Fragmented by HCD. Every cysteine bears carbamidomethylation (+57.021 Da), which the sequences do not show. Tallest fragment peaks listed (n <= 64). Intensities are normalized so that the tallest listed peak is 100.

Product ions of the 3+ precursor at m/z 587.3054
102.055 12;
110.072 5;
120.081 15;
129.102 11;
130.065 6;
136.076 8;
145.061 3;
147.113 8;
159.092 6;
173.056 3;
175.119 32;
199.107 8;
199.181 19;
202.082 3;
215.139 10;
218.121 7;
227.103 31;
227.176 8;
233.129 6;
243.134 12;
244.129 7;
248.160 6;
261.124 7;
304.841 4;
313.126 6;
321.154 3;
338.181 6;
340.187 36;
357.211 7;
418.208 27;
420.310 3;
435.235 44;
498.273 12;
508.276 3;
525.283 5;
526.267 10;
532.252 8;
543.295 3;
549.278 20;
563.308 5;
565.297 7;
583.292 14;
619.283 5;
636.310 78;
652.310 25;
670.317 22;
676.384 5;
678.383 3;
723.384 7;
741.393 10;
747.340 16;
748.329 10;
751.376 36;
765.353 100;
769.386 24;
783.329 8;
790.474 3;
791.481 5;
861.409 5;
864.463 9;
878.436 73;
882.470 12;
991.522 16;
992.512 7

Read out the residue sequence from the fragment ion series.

The neutral mass calculated from the precursor m/z 587.3054 and charge 3+ is 1758.894 Da.

The y series is read from the C-terminus and starts from water plus a proton (19.018):
y1 175.119: +156.101 = R
y2 338.181: +163.062 = Y
y3 435.235: +97.054 = P
y4 549.278: +114.043 = N
y5 636.310: +87.032 = S
y6 765.353: +129.043 = E
y7 878.436: +113.083 = L/I
y8 991.522: +113.086 = L/I
End of the y ladder to MH+: 768.38 = unidentified residues

b ladder, read from the N-terminal end, beginning with a proton (1.007):
b2 227.103: +226.096 = a gap (could be E + P, in either order)
b3 340.187: +113.084 = L/I
b4 526.267: +186.080 = W
b5 583.292: +57.025 = G
b6 670.317: +87.025 = S
b7 769.386: +99.069 = V
b8 882.470: +113.084 = L/I

Together the steps give [gap 226.096]LWGSVLLESNPYR, with each open stretch written as its mass. L = Leu or Ile.

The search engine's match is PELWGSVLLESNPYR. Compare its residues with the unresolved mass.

The gap of 226.096 is PE, calculated 226.095.
Calculated mass 1758.894 Da; observed 1758.894 Da.

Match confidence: confident
Peak annotations:
175.119  y1
338.181  y2
435.235  y3
218.121  y3^2+
549.278  y4
636.310  y5
765.353  y6
878.436  y7
991.522  y8
227.103  b2
340.187  b3
526.267  b4
583.292  b5
670.317  b6
769.386  b7
882.470  b8
321.154  y2-NH3
418.208  y3-NH3
532.252  y4-NH3
619.283  y5-NH3
747.340  y6-H2O
748.329  y6-NH3
861.409  y7-NH3
652.310  b6-H2O
751.376  b7-H2O
864.463  b8-H2O
199.107  a2
498.273  a4
741.393  a7
145.061  int. GS
199.181  int. LL-CO
202.082  int. SN
215.139  int. EL-CO
227.176  int. LL
233.129  int. PY-CO
243.134  int. EL
244.129  int. GSV
261.124  int. PY
357.211  int. GSVL
102.055  imm(E)
136.076  imm(Y)
159.092  imm(W)